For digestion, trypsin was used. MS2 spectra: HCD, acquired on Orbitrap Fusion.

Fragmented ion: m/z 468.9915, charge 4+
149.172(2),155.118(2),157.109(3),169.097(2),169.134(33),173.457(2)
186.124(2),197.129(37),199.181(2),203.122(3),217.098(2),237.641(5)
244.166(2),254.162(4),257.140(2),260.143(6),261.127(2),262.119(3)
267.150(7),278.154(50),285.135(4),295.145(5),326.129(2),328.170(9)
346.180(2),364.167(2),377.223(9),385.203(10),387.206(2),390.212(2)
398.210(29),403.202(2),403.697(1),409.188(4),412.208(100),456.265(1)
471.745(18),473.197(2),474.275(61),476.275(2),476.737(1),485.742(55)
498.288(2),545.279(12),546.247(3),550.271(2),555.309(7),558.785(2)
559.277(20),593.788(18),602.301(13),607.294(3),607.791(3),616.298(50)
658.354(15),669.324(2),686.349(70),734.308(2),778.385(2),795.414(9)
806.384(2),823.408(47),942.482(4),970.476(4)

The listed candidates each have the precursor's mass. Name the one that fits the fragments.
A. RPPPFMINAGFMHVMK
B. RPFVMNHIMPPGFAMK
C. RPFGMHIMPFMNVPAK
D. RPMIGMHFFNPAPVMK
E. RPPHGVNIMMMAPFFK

D fits best. b and y ions with a match: 3 for A, 2 for B, 5 for C, 15 for D and 1 for E.

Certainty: 99%
Annotation:
| m/z | ion |
|---|---|
| 278.154 | y(2) |
| 377.223 | y(3) |
| 474.275 | y(4) |
| 237.641 | y(4) 2+ |
| 254.162 | b(2) |
| 385.203 | b(3) |
| 498.288 | b(4) |
| 555.309 | b(5) |
| 686.349 | b(6) |
| 823.408 | b(7) |
| 412.208 | b(7) 2+ |
| 970.476 | b(8) |
| 485.742 | b(8) 2+ |
| 559.277 | b(9) 2+ |
| 616.298 | b(10) 2+ |
| 260.143 | y(2)-H2O |
| 261.127 | y(2)-NH3 |
| 456.265 | y(4)-H2O |
| 669.324 | b(6)-NH3 |
| 806.384 | b(7)-NH3 |
| 403.202 | b(7)-H2O 2+ |
| 403.697 | b(7)-NH3 2+ |
| 476.737 | b(8)-H2O 2+ |
| 550.271 | b(9)-H2O 2+ |
| 607.294 | b(10)-H2O 2+ |
| 607.791 | b(10)-NH3 2+ |
| 658.354 | a(6) |
| 795.414 | a(7) |
| 942.482 | a(8) |
| 169.097 | internal-PA |
| 169.134 | internal-PV-CO |
| 197.129 | internal-PV |
| 257.140 | internal-HF-CO |
| 262.119 | internal-FN |
| 267.150 | internal-FF-CO |
| 285.135 | internal-HF |
| 295.145 | internal-FF |
| 326.129 | internal-GMH |
| 328.170 | internal-PVM |
| 409.188 | internal-FFN |
| 473.197 | internal-GMHF |
| 546.247 | internal-HFFN |